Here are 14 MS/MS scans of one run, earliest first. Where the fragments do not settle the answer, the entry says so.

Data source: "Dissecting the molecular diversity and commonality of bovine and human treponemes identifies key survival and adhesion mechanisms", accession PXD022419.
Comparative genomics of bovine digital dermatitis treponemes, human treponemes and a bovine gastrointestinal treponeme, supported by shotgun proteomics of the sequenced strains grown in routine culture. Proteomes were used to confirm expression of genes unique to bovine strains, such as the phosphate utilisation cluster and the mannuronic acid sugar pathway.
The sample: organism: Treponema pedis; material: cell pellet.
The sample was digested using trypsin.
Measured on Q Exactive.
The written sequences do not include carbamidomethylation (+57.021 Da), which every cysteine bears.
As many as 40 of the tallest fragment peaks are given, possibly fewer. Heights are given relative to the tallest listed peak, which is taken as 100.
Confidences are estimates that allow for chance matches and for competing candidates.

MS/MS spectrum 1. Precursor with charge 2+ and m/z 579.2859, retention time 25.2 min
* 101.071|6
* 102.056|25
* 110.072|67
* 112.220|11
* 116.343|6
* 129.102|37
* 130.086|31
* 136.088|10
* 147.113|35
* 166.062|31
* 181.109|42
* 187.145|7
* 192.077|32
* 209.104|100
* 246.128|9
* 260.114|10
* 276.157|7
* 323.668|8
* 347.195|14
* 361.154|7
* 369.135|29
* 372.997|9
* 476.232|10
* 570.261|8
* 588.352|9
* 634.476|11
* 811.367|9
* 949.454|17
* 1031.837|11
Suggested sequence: AHCISLEAEK
Assignment confidence: firm, 99%
Explained intensity: 71%
Marked peaks:
imm. E	102.056
imm. H	110.072
y1-H2O+	129.102
y1-NH3+	130.086
y1+	147.113
a2+	181.109
b2+	209.104
y2+	276.157
y3+	347.195
int. CIS	361.154
b3+	369.135
y4+	476.232
b7+	811.367
y8+	949.454

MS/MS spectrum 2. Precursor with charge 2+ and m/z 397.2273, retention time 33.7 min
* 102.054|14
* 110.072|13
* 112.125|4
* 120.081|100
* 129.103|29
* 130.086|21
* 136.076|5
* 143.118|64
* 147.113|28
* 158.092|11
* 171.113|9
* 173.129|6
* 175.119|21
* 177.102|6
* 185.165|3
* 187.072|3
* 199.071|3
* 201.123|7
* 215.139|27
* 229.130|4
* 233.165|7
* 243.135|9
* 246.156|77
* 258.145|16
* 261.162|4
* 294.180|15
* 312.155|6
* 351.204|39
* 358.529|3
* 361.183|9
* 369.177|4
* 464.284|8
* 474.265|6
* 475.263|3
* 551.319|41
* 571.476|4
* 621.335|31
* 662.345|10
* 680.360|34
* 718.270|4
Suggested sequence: IESLGFK
Assignment confidence: firm, 99%
Explained intensity: 68%
Marked peaks:
imm. E	102.054
imm. F	120.081
y1-H2O+	129.103
y1-NH3+	130.086
int. LG-CO	143.118
y1+	147.113
int. LG	171.113
int. SL-CO	173.129
int. SL	201.123
a2+	215.139
b2+	243.135
int. SLG	258.145
y2+	294.180
b3-H2O+	312.155
y3+	351.204
y4+	464.284
y5+	551.319
y6-H2O+	662.345
y6+	680.360

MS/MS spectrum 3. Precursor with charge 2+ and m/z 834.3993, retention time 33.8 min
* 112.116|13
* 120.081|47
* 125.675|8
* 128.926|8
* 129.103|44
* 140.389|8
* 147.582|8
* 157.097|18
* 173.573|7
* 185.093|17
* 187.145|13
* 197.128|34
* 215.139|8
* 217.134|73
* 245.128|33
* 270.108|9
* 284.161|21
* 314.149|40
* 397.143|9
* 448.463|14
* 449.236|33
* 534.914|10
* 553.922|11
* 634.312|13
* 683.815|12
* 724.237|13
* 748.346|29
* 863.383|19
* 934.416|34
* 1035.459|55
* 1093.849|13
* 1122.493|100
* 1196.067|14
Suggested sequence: LTSPFSTADNGQTSNK
Assignment confidence: firm, 99%
Explained intensity: 77%
Marked peaks:
imm. F	120.081
y1-H2O+	129.103
int. SP-CO	157.097
int. SP	185.093
a2+	187.145
b2-H2O+	197.128
b2+	215.139
int. PF-CO	217.134
int. PF	245.128
b3-H2O+	284.161
y4+	449.236
y6+	634.312
y13++	683.815
y7+	748.346
y8+	863.383
y9+	934.416
y10+	1035.459
y11+	1122.493

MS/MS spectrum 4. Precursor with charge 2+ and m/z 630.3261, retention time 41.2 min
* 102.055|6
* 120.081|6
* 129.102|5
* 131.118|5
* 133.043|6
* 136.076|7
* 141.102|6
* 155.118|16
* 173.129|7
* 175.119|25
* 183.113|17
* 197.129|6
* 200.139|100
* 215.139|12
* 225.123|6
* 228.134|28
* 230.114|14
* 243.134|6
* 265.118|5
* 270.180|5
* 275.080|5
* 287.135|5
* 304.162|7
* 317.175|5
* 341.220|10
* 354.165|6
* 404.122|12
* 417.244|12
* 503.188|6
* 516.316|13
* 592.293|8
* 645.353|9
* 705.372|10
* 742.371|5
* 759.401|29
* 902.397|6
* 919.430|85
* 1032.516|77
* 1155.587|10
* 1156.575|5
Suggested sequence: NLLCNEVIER
Assignment confidence: firm, 99%
Explained intensity: 75%
Marked peaks:
imm. E	102.055
imm. C(cam)	133.043
y1+	175.119
a2+	200.139
int. IE-CO	215.139
int. IE-H2O	225.123
b2+	228.134
int. IE	243.134
int. CN	275.080
y2-NH3+	287.135
y2+	304.162
b3+	341.220
int. CNE	404.122
y3+	417.244
y4+	516.316
y5+	645.353
y6-NH3+	742.371
y6+	759.401
y7-NH3+	902.397
y7+	919.430
y8+	1032.516

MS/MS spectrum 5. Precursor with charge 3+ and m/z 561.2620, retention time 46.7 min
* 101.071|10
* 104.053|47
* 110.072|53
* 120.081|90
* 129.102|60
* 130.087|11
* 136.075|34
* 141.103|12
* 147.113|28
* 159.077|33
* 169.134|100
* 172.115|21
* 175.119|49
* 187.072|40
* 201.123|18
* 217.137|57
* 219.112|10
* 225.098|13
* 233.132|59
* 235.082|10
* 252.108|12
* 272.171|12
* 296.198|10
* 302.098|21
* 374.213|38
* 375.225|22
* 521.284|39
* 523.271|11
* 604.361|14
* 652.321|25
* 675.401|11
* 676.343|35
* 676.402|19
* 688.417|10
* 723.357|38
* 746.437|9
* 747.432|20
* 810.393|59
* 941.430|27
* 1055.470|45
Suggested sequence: M(+15.99)VINHNM(+15.99)SAMFAQR
Assignment confidence: fair, 80%
Next best: M(+15.99)VINH(+15.99)NMSAMFAQR - speculative, 10%
Too few site-determining ions to place the modification firmly.
Marked peaks under the best match:
imm. Q	101.071
imm. M	104.053
imm. H	110.072
imm. F	120.081
y1+	175.119
b3-CH4SO+	296.198
y3+	374.213
y4+	521.284
y5+	652.321
y6+	723.357
y7+	810.393

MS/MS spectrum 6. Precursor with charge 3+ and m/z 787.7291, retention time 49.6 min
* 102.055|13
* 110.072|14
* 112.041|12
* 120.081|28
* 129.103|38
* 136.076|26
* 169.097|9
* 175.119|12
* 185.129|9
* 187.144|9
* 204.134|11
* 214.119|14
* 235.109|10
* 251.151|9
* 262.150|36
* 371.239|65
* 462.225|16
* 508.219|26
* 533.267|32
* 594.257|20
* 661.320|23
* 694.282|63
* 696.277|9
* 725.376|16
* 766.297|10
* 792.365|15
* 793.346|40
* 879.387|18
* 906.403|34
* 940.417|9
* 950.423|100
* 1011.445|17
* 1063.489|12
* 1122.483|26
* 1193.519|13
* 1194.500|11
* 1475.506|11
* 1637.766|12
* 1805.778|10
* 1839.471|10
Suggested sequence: NVNFHLKPGETLAFVGESGCGK
Assignment confidence: good, 90%
Explained intensity: 33%
Marked peaks:
imm. E	102.055
imm. H	110.072
imm. F	120.081
y1-H2O+	129.103
y2+	204.134
b2+	214.119
y5+	508.219
y7+	694.282
b6+	725.376
y8+	793.346
y9+	940.417
y10+	1011.445

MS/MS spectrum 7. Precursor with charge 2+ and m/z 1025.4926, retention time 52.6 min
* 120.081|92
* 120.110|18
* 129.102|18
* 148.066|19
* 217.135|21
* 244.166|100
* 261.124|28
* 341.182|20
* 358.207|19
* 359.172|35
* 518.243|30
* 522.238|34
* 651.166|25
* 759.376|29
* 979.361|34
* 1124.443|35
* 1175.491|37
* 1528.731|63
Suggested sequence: YPFNPNGSVSDIAGICNPK
Assignment confidence: good, 90%
Explained intensity: 71%
Marked peaks:
imm. F	120.081
y1-H2O+	129.102
y2+	244.166
b2+	261.124
y3-NH3+	341.182
y3+	358.207
int. PFN	359.172
y4+	518.243
b4+	522.238
y7+	759.376
y15+	1528.731

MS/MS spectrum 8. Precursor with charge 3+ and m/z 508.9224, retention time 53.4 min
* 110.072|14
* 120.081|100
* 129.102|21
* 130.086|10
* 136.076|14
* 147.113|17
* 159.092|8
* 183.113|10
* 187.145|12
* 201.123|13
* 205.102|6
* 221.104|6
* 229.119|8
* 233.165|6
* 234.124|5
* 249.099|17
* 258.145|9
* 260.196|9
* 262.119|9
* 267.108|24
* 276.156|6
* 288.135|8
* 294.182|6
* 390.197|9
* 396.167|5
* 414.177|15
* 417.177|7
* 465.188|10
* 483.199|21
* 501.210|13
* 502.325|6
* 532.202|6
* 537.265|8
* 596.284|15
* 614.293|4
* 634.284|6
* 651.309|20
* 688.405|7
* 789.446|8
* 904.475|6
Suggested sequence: EHFSIFINFNEK
Assignment confidence: firm, 99%
Explained intensity: 74%
Marked peaks:
imm. H	110.072
imm. F	120.081
y1-H2O+	129.102
y1-NH3+	130.086
y1+	147.113
int. SI-H2O	183.113
int. SI	201.123
int. NF-CO	234.124
b2-H2O+	249.099
y2-H2O+	258.145
int. NF	262.119
b2+	267.108
y2+	276.156
y3+	390.197
b3-H2O+	396.167
b3+	414.177
b4-H2O+	483.199
b4+	501.210
y4+	537.265
b5-H2O+	596.284
b5+	614.293
y5-NH3+	634.284
y5+	651.309
Probable second peptide in the scan: LDTWELLK, charge 2, m/z 509.29; its peaks: b2+ 229.119, y2+ 260.196, y4+ 502.325, y5+ 688.405, y6+ 789.446, y7+ 904.475

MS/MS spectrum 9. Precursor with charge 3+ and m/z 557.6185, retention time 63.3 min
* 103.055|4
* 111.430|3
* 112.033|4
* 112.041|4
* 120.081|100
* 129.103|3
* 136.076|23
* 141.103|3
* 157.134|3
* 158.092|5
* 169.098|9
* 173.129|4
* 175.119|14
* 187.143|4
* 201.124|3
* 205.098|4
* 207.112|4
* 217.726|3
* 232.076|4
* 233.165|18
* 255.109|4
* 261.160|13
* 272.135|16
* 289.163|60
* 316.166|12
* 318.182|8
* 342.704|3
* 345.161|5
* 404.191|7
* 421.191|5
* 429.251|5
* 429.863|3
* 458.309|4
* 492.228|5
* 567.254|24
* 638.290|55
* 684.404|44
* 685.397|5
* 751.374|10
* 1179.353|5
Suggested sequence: IFLCAPAFIAYDNR
Assignment confidence: firm, 99%
Explained intensity: 77%
Marked peaks:
imm. F	120.081
imm. Y	136.076
int. AP-CO	141.103
y1-NH3+	158.092
int. AP	169.098
y1+	175.119
int. CA	232.076
a2+	233.165
b2+	261.160
y2-NH3+	272.135
y2+	289.163
int. PAF	316.166
int. LCA	345.161
y3+	404.191
int. FLC	421.191
int. PAFI	429.251
int. FLCA	492.228
y4+	567.254
y5+	638.290
y6+	751.374

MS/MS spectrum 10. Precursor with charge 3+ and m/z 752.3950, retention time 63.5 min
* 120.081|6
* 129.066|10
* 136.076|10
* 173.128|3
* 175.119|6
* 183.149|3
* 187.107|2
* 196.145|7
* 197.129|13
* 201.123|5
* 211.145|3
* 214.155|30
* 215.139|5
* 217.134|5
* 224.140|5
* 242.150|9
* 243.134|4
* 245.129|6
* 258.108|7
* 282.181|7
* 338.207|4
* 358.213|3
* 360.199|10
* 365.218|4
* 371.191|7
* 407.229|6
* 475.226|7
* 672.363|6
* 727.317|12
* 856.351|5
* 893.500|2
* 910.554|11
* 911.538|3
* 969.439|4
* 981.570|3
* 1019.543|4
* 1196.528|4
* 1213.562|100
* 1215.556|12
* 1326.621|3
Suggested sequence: QIISVSTSLIPFLEHDDANR
Assignment confidence: good, 90%
Explained intensity: 68%
Marked peaks:
imm. F	120.081
int. IS-CO	173.128
y1+	175.119
int. IP-CO	183.149
int. SV	187.107
int. IS	201.123
int. IP	211.145
a2+	214.155
int. LE-CO	215.139
int. PF-CO	217.134
b2-H2O+	224.140
b2+	242.150
int. LE	243.134
int. PF	245.129
b3-NH3+	338.207
int. IPF	358.213
y3+	360.199
y4+	475.226
y6+	727.317
y7+	856.351
y8+	969.439
y10-NH3+	1196.528
y10+	1213.562

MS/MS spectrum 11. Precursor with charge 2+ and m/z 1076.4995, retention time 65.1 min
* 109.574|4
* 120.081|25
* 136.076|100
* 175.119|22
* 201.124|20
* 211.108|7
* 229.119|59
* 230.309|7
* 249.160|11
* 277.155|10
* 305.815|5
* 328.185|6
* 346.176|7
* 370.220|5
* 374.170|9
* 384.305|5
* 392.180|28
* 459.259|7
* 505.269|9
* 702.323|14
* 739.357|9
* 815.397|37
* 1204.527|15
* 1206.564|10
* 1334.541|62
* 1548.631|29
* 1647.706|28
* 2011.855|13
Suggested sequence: EVYIVDVSGEMDLYNSYR
Assignment confidence: good, 90%
Explained intensity: 64%
Marked peaks:
imm. Y	136.076
y1+	175.119
a2+	201.124
b2-H2O+	211.108
b2+	229.119
int. YI-CO	249.160
int. YI	277.155
int. IVD	328.185
b3-H2O+	374.170
b3+	392.180
b4+	505.269
y5+	702.323
y6+	815.397
y14+	1647.706

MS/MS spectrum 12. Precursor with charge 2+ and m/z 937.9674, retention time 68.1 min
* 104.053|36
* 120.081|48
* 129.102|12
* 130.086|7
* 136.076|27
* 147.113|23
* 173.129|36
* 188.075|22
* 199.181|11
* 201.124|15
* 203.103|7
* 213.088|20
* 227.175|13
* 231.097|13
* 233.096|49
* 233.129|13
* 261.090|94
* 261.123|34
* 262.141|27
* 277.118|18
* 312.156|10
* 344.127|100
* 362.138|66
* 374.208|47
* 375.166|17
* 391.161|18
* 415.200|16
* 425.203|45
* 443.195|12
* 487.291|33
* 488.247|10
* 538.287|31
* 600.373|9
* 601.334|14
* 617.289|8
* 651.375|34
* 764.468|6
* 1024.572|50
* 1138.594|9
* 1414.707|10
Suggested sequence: METVFENPYILIYDK
Assignment confidence: firm, 99%
Explained intensity: 90%
Marked peaks:
imm. M	104.053
imm. F	120.081
y1-H2O+	129.102
y1-NH3+	130.086
imm. Y	136.076
y1+	147.113
int. TV-CO	173.129
int. IL-CO	199.181
int. TV	201.124
int. ET-CO	203.103
int. ET-H2O	213.088
int. IL	227.175
int. ET	231.097
a2+	233.096
int. PY-CO	233.129
b2+	261.090
int. PY	261.123
y2+	262.141
int. FE	277.118
b3-H2O+	344.127
b3+	362.138
int. PYI	374.208
int. NPY	375.166
int. FEN	391.161
y3+	425.203
b4-H2O+	443.195
int. PYIL	487.291
y4+	538.287
int. PYILI	600.373
y5+	651.375
y8+	1024.572

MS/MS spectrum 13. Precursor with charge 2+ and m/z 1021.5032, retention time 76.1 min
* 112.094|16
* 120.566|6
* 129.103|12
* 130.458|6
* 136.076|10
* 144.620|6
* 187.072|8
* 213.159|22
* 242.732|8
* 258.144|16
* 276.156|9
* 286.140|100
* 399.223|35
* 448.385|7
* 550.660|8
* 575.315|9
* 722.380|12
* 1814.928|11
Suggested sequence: ADVLVYNGLDMEFWLEK
Assignment confidence: good, 90%
Explained intensity: 78%
Marked peaks:
y1-H2O+	129.103
imm. Y	136.076
b2+	187.072
int. VL	213.159
a3+	258.144
y2+	276.156
b3+	286.140
b4+	399.223
y4+	575.315
y5+	722.380

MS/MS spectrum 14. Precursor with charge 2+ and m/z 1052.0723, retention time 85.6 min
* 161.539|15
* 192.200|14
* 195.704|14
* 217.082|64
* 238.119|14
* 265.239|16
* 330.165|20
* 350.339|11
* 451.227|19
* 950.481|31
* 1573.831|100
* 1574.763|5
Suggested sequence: SELVTPTGAAILATIVDEFR
Assignment confidence: good, 90%
Explained intensity: 73%
Marked peaks:
b2+	217.082
b3+	330.165
y3+	451.227
y8+	950.481
y15+	1573.831